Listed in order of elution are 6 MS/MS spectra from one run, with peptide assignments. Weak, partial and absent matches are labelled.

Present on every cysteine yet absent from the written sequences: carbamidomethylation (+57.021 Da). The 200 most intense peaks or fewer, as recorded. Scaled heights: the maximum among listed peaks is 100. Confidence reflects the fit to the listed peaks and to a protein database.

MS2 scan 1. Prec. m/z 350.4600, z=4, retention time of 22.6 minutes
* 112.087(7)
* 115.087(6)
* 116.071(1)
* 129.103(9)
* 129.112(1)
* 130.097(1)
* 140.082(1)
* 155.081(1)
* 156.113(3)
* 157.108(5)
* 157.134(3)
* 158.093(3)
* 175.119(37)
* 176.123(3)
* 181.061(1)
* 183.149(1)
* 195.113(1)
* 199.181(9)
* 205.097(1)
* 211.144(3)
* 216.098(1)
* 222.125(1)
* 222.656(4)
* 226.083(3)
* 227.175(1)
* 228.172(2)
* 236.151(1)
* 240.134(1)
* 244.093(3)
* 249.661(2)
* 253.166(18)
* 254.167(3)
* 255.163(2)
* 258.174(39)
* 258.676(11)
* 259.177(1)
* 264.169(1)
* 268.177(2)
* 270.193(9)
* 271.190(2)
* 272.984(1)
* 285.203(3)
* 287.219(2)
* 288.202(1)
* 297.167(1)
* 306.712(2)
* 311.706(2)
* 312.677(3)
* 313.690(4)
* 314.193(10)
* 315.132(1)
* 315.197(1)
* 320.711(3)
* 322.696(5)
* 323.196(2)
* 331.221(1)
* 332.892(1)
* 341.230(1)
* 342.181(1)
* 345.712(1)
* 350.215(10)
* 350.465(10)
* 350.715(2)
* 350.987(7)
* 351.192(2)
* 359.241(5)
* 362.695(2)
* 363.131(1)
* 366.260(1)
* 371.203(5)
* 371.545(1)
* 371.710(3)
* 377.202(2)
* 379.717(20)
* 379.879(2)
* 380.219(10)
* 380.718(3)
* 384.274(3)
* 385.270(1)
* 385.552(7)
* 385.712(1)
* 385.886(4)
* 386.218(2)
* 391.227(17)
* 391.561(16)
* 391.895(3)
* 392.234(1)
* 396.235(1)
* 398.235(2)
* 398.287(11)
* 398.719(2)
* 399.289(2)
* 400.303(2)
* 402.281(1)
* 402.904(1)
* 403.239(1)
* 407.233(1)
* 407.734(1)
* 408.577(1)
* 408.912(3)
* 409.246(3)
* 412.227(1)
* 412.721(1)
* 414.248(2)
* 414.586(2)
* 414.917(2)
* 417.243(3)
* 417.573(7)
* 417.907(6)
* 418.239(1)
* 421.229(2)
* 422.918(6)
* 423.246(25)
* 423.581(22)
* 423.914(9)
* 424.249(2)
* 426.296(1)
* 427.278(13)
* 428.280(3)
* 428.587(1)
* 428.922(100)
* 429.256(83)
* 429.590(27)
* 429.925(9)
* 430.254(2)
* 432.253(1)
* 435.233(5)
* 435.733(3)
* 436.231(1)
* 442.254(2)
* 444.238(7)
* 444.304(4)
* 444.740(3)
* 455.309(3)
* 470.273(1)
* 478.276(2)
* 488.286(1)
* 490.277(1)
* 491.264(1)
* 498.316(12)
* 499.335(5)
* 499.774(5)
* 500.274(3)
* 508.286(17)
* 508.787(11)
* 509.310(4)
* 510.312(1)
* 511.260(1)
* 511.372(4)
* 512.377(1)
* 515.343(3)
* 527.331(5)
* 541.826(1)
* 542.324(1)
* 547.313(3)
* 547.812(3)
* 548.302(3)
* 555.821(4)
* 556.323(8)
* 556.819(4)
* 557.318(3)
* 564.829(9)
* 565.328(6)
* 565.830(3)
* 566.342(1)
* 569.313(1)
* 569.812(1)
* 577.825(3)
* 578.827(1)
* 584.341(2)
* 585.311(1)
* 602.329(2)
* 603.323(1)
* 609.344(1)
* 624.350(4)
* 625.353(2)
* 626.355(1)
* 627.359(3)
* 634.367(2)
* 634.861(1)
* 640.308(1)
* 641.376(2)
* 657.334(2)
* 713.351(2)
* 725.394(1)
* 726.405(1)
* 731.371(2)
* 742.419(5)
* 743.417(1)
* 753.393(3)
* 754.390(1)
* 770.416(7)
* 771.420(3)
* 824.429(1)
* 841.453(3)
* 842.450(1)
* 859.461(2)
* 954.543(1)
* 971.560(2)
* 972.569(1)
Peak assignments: 175.119 = y1; 331.221 = y2; 444.304 = y3; 222.656 = y3++; 515.343 = y4; 258.174 = y4++; 322.696 = y5++; 379.717 = y6++; 444.238 = y7++; 508.286 = y8++; 391.227 = y9+++; 428.922 = y10+++; 227.175 = b2; 511.372 = b4; 320.711 = b5++; 442.254 = b7++; 954.543 = b8; 408.577 = b10+++; 157.108 = y1-H2O; 158.093 = y1-NH3; 314.193 = y2-NH3; 426.296 = y3-H2O; 427.278 = y3-NH3; 498.316 = y4-NH3; 249.661 = y4-NH3++; 627.359 = y5-NH3; 313.690 = y5-H2O++; 371.203 = y6-NH3++; 435.233 = y7-H2O++; 499.774 = y8-NH3++; 577.825 = y9-NH3++; 634.367 = y10-NH3++; 311.706 = b5-H2O++; 199.181 = a2; 345.712 = prec-H2O++++; 350.215 = prec++++; 216.098 = int EN-CO; 226.083 = int EN-H2O; 244.093 = int EN; 270.193 = int LR; 285.203 = int RK; 315.132 = int NEA; 341.230 = int ALR; 396.235 = int RKE-H2O; 398.287 = int LRK; 414.248 = int RKE; 470.273 = int EALR; 527.331 = int LRKE; 112.087 = imm. R-NH3; 129.112 = imm. R; 176.123 = y1 M+1; 258.676 = y4++ M+1; 259.177 = y4++ M+2; 315.197 = y2-NH3 M+1; 323.196 = y5++ M+1; 350.465 = prec++++ M+1; 350.715 = prec++++ M+2; 380.219 = y6++ M+1; 380.718 = y6++ M+2; 391.561 = y9+++ M+1; 391.895 = y9+++ M+2; 399.289 = int LRK M+1; 408.912 = b10+++ M+1; 409.246 = b10+++ M+2; 428.280 = y3-NH3 M+1; 429.256 = y10+++ M+1; 429.590 = y10+++ M+2; 429.925 = y10+++ M+3; 435.733 = y7-H2O++ M+1; 436.231 = y7-H2O++ M+2; 444.740 = y7++ M+1; 500.274 = y8-NH3++ M+1; 508.787 = y8++ M+1; 512.377 = b4 M+1
Candidate: LLRKENEALRR at M+1 (0.90)
Molecular formula: C59H108N22O17 | Theoretical neutral mass: 1396.8263 Da

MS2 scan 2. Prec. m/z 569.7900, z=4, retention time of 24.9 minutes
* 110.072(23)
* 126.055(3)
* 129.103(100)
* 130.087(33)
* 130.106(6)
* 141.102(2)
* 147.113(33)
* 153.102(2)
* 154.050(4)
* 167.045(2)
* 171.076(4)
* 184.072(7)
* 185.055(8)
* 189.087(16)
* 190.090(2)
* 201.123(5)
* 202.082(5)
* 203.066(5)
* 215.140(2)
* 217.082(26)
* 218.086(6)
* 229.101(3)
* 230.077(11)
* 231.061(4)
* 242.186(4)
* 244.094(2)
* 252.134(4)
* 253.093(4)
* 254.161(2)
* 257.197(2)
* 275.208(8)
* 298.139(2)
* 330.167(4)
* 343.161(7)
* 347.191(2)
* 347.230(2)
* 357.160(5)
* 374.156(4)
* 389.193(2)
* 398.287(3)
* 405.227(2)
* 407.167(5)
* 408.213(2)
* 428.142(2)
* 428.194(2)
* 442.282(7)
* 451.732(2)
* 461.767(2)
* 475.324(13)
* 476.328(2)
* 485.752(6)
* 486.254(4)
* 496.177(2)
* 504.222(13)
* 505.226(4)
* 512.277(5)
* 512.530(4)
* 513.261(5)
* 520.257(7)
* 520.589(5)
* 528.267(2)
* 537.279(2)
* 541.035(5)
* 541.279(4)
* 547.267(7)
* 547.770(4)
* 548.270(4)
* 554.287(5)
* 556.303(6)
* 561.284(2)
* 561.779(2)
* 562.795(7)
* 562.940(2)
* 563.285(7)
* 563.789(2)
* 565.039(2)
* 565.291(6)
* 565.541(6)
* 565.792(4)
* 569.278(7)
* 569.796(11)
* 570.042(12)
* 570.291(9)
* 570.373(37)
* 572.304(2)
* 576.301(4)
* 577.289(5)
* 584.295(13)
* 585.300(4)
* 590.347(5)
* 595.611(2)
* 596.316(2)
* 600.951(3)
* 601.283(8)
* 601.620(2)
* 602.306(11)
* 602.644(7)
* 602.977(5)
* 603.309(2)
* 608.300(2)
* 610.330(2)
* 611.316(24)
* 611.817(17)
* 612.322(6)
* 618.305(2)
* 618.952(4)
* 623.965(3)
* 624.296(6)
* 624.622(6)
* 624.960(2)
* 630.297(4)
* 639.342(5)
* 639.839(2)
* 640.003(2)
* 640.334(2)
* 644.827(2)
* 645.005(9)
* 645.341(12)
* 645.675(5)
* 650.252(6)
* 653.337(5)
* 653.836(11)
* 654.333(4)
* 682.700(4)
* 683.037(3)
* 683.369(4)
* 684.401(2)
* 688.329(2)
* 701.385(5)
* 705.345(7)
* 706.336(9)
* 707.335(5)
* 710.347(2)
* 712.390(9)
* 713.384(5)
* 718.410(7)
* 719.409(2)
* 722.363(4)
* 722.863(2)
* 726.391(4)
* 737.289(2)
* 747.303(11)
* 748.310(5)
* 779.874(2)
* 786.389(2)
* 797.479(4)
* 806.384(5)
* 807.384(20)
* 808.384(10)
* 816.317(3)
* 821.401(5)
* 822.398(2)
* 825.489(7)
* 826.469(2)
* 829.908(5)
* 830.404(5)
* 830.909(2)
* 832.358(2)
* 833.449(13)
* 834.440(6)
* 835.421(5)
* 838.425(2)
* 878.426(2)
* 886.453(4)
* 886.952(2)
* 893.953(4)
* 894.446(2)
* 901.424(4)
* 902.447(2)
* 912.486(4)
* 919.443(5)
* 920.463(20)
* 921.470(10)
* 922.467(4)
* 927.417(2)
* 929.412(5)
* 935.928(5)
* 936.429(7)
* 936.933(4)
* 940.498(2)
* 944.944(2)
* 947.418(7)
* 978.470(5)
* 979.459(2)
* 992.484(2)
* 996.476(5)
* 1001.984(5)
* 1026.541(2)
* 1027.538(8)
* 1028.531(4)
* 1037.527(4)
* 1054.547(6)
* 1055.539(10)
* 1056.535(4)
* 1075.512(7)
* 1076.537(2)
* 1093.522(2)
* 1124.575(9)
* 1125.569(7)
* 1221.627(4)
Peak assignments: 147.113 = y1; 275.208 = y2; 475.324 = y4; 590.347 = y5; 718.410 = y6; 833.449 = y7; 485.752 = y8++; 1027.538 = y9; 1124.575 = y10; 562.795 = y10++; 1221.627 = y11; 611.316 = y11++; 645.341 = y17+++; 512.530 = y18++++; 541.279 = y19++++; 230.077 = b2; 343.161 = b3; 1055.539 = b9; 528.267 = b9++; 653.836 = b12++; 722.363 = b13++; 779.874 = b14++; 520.257 = b14+++; 562.940 = b15+++; 901.424 = b16++; 601.283 = b16+++; 944.944 = b17++; 630.297 = b17+++; 129.103 = y1-H2O; 130.087 = y1-NH3; 257.197 = y2-H2O; 701.385 = y6-NH3; 408.213 = y7-H2O++; 554.287 = y10-NH3++; 602.306 = y11-H2O++; 610.330 = b5-NH3; 838.425 = b7-NH3; 1037.527 = b9-H2O; 644.827 = b12-H2O++; 935.928 = b17-H2O++; 936.429 = b17-NH3++; 992.484 = b18-H2O++; 202.082 = a2; 565.291 = prec-H2O++++; 565.541 = prec-NH3++++; 569.796 = prec++++; 252.134 = int PPG; 298.139 = int Q[Deamidated]AP; 389.193 = int PPGH; 398.287 = int LKR; 407.167 = int PGHD; 496.177 = int HDQD; 504.222 = int PPGHD; 650.252 = int PGHDQD; 110.072 = imm. H; 130.106 = y1-H2O M+1; 476.328 = y4 M+1; 486.254 = y8++ M+1; 505.226 = int PPGHD M+1; 520.589 = b14+++ M+1; 565.792 = prec-NH3++++ M+1; 570.042 = prec++++ M+1; 570.291 = prec++++ M+2; 601.620 = b16+++ M+1; 611.817 = y11++ M+1; 612.322 = y11++ M+2; 645.675 = y17+++ M+1; 654.333 = b12++ M+1; 719.409 = y6 M+1; 722.863 = b13++ M+1; 936.933 = b17-NH3++ M+1; 1056.535 = b9 M+1; 1125.569 = y10 M+1
Candidate: NDLKRPMQ[Deamidated]APPGHDQDSLKK (0.70); N[Deamidated]DLKRPMQAPPGHDQDSLKK (0.25)
The fragments leave the site open.

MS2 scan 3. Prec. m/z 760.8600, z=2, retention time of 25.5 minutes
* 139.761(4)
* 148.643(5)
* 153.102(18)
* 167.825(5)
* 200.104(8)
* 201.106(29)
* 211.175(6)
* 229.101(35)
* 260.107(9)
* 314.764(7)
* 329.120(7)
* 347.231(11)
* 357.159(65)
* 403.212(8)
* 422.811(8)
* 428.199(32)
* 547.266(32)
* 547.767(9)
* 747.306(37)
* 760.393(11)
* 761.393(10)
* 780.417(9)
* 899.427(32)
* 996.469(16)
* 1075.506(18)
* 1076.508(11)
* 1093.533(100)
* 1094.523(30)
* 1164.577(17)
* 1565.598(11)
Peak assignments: 347.231 = y3; 899.427 = y8; 996.469 = y9; 1093.533 = y10; 547.266 = y10++; 1164.577 = y11; 229.101 = b2; 357.159 = b3; 428.199 = b4; 1075.506 = y10-H2O; 201.106 = a2; 200.104 = int QA; 260.107 = int MQ; 547.767 = y10++ M+1; 1076.508 = y10-H2O M+1
Candidate: PMQAPPGHDQDSLK (0.90)
Molecular formula: C64H101N19O22S | Theoretical neutral mass: 1519.7089 Da | Mass error: -2.3 ppm

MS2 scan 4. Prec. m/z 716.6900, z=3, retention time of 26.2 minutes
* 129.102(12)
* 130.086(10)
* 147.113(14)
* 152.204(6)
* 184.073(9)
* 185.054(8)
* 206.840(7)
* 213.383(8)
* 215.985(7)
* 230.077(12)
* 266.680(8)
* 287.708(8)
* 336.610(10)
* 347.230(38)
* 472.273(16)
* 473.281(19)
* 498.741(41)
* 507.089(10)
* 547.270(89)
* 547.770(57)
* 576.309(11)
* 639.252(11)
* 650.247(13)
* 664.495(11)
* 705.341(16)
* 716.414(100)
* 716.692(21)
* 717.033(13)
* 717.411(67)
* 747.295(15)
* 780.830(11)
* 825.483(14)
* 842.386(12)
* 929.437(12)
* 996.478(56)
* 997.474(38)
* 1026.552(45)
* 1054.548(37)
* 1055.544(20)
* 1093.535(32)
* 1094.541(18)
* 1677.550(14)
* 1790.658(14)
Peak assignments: 147.113 = y1; 347.230 = y3; 705.341 = y6; 996.478 = y9; 498.741 = y9++; 1093.535 = y10; 547.270 = y10++; 230.077 = b2; 1054.548 = b9; 576.309 = b10++; 129.102 = y1-H2O; 130.086 = y1-NH3; 1026.552 = a9; 547.770 = y10++ M+1; 997.474 = y9 M+1; 1055.544 = b9 M+1; 1094.541 = y10 M+1
Candidate: NDLKRPMQAPPGHDQDSLK at M+1 (0.90)
Molecular formula: C90H147N29O30S | Theoretical neutral mass: 2146.0589 Da

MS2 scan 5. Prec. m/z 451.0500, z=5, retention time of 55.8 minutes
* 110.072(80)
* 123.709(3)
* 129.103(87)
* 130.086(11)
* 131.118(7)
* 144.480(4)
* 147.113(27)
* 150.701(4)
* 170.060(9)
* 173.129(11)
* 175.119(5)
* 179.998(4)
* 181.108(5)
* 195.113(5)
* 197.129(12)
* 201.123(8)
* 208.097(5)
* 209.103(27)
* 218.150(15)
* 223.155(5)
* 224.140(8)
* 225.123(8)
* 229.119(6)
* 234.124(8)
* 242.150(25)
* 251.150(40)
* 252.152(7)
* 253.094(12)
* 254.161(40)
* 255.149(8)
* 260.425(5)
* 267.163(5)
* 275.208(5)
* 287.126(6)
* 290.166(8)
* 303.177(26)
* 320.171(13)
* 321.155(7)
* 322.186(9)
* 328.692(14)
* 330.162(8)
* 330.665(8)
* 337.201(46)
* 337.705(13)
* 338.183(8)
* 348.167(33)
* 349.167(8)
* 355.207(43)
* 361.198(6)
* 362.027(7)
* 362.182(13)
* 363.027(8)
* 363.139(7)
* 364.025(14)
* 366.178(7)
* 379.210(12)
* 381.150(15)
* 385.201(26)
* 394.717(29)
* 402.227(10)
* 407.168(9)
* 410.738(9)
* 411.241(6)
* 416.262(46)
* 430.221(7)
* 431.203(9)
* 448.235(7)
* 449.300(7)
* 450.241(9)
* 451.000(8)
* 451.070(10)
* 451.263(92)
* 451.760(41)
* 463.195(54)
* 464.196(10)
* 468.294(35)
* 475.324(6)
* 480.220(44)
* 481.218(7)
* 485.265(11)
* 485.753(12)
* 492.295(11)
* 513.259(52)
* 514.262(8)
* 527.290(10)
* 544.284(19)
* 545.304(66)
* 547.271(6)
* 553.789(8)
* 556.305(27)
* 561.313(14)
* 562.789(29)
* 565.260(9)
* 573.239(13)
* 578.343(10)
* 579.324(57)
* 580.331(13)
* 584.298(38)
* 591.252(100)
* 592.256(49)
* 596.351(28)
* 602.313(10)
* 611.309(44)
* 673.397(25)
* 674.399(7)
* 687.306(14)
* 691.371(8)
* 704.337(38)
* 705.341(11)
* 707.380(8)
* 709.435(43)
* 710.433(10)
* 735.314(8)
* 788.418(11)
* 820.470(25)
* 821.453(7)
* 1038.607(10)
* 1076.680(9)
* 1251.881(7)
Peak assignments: 147.113 = y1; 218.150 = y2; 355.207 = y3; 468.294 = y4; 596.351 = y5; 709.435 = y6; 1038.607 = y9; 229.119 = b2; 366.178 = b3; 707.380 = b12++; 129.103 = y1-H2O; 130.086 = y1-NH3; 337.201 = y3-H2O; 579.324 = y5-NH3; 290.166 = y5-NH3++; 821.453 = y7-NH3; 348.167 = b3-H2O; 463.195 = b4-H2O; 591.252 = b5-H2O; 704.337 = b6-H2O; 201.123 = a2; 338.183 = a3; 322.186 = int LHA; 379.210 = int QLH; 381.150 = int HDQ; 451.263 = int LHSI; 480.220 = int VHDQ; 492.295 = int LQLH; 110.072 = imm. H; 349.167 = b3-H2O M+1; 464.196 = b4-H2O M+1; 580.331 = y5-NH3 M+1; 592.256 = b5-H2O M+1; 705.341 = b6-H2O M+1; 710.433 = y6 M+1
Candidate: EVHDQLLQLHSIQ[Deamidated]LQLHAK (0.80); EVHDQLLQ[Deamidated]LHSIQLQLHAK (0.15)
The fragments leave the site open.

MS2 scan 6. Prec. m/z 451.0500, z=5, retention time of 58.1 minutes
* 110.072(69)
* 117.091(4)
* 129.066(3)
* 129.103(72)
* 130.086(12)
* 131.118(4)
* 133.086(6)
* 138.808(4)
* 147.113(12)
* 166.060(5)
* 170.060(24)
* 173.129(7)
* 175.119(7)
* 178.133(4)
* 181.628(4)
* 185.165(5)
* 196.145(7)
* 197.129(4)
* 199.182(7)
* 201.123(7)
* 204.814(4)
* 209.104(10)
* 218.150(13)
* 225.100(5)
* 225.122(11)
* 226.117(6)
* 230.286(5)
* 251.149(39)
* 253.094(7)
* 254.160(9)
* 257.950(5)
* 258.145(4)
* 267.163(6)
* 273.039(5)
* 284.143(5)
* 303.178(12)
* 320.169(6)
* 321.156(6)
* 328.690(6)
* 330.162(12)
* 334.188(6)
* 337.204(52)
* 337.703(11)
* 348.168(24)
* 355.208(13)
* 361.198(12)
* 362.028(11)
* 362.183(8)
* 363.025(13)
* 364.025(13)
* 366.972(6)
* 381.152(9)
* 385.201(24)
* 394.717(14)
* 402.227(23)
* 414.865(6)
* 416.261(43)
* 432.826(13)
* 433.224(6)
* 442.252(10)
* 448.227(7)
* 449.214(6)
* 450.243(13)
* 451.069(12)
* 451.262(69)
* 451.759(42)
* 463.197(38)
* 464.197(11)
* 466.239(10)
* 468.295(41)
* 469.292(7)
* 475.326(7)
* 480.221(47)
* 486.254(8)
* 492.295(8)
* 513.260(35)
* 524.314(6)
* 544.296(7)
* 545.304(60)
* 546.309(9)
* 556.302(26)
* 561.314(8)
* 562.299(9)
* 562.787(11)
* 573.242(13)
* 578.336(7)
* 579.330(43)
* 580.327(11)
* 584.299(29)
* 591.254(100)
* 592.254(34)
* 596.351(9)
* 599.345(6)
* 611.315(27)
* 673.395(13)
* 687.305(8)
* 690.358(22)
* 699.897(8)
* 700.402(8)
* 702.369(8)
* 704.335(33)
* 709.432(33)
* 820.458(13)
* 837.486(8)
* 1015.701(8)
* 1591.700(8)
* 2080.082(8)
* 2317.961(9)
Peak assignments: 147.113 = y1; 218.150 = y2; 355.208 = y3; 468.295 = y4; 596.351 = y5; 709.432 = y6; 837.486 = y7; 702.369 = b18+++; 129.103 = y1-H2O; 130.086 = y1-NH3; 579.330 = y5-NH3; 820.458 = y7-NH3; 699.897 = y12-H2O++; 348.168 = b3-H2O; 463.197 = b4-H2O; 591.254 = b5-H2O; 704.335 = b6-H2O; 201.123 = a2; 381.152 = int HDQ; 450.243 = int QLHA; 451.262 = int LHSI; 466.239 = int HSIQ; 480.221 = int VHDQ; 492.295 = int LQLH; 110.072 = imm. H; 464.197 = b4-H2O M+1; 580.327 = y5-NH3 M+1; 592.254 = b5-H2O M+1; 700.402 = y12-H2O++ M+1
Candidate: EVHDQLLQ[Deamidated]LHSIQLQLHAK (0.80); EVHDQLLQLHSIQLQLHAK at M+1 (0.05); something else (0.15)

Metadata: The specimen is from Homo sapiens. Proteolysis was carried out with trypsin. Fragmentation was done with HCD.